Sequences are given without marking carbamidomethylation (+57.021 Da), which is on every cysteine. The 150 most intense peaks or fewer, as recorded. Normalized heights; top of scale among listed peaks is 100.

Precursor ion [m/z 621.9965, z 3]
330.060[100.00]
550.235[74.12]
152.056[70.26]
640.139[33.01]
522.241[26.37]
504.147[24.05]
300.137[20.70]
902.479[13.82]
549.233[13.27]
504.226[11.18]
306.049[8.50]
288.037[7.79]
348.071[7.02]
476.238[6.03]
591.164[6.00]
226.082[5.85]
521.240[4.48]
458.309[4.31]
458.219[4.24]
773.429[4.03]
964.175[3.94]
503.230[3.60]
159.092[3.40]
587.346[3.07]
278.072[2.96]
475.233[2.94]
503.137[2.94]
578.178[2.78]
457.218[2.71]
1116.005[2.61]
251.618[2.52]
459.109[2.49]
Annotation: 458.31 y4, 587.35 y5 +E, 773.43 y6 +W, 902.48 y7 +E, 159.09 imm(W)
Putative IDs: {"NPPPPVNFVEWEGLLR": "90%"}
PTMs: none
Molecular formula: C88H130N22O23
Intensity explained: 6%
Bond coverage: 4 of 15
Protein match: Probable dimethyladenosine transferase (E02H1.1, Q09522)
Protein positions: 207-222
Taxon: Caenorhabditis elegans
Observed mass: 1862.968 Da
Order not shown by the fragments: N1-V9, G13-R16

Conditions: Sample: Caenorhabditis elegans. Sample conditions: material: whole worm lysate, RNA bait pulldown; time: gravid adult; medium: NGM plates with E. coli HB101. Enzyme used for proteolysis: trypsin. Instrument used: Q Exactive. The peak lists were processed by MaxQuant, which moves fragments of known charge to their 1+ m/z.